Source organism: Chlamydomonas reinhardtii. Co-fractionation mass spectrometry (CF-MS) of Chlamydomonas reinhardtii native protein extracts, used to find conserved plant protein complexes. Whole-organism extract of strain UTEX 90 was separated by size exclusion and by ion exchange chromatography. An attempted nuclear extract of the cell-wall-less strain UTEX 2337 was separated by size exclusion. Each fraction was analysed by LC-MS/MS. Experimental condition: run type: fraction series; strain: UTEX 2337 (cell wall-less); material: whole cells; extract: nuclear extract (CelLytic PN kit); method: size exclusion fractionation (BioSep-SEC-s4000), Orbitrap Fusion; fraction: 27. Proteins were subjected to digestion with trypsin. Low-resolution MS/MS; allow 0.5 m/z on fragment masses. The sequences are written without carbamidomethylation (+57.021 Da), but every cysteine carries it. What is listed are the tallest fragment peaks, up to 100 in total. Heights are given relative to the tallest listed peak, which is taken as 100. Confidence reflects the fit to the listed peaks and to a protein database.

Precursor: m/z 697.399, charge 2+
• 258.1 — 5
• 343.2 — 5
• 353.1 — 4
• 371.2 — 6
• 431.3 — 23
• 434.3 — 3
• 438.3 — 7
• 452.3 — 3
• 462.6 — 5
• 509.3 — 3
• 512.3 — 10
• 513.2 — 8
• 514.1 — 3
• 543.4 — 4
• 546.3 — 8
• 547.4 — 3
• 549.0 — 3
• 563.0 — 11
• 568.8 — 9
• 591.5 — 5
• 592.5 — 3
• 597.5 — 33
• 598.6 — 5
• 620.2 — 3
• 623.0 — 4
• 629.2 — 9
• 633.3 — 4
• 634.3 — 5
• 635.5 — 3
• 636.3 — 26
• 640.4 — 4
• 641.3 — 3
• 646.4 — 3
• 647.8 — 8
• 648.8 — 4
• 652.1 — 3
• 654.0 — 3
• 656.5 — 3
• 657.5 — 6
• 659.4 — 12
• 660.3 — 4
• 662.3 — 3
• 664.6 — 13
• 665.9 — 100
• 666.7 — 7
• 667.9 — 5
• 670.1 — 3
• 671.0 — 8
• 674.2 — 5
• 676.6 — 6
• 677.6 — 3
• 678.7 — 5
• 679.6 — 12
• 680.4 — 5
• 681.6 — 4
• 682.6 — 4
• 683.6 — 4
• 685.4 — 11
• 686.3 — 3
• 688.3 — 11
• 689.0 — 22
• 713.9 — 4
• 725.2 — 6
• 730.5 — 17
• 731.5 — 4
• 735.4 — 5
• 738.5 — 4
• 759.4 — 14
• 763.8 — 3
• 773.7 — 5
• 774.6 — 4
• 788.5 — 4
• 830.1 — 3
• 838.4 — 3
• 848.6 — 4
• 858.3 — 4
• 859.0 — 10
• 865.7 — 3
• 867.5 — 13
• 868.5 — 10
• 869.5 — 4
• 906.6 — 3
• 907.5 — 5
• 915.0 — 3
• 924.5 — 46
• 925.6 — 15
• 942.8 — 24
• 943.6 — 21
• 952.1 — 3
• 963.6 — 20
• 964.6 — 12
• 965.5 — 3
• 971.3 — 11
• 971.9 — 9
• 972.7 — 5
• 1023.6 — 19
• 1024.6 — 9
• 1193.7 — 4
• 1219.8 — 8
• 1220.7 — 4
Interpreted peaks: 924.5 -> y8, 597.5 -> y11++, 431.3 -> y3, 963.6 -> b10, 1023.6 -> y9, 730.5 -> y6, 925.6 -> y8 isotope, 867.5 -> y7, 964.6 -> b10 isotope, 659.4 -> y5, 688.3 -> p-H2O++, 512.3 -> y9++, 1024.6 -> y9 isotope, 568.8 -> y10++, 1219.8 -> b12, 546.3 -> y4, 371.2 -> b4, 735.4 -> b8, 907.5 -> y8-NH3, 343.2 -> a4, 258.1 -> b3, 731.5 -> y6 isotope, 1220.7 -> b12 isotope, 848.6 -> b9, 1193.7 -> y11, 660.3 -> y5 isotope, 906.6 -> y8-H2O, 646.4 -> b7-H2O, 509.3 -> b6-H2O, 452.3 -> b5-H2O, 547.4 -> y4 isotope
Sequences that fit:
1. SIGLVGHALDQKR (99%)
Modifications: none | Theoretical neutral mass: 1392.7837 Da | Explained intensity: 38%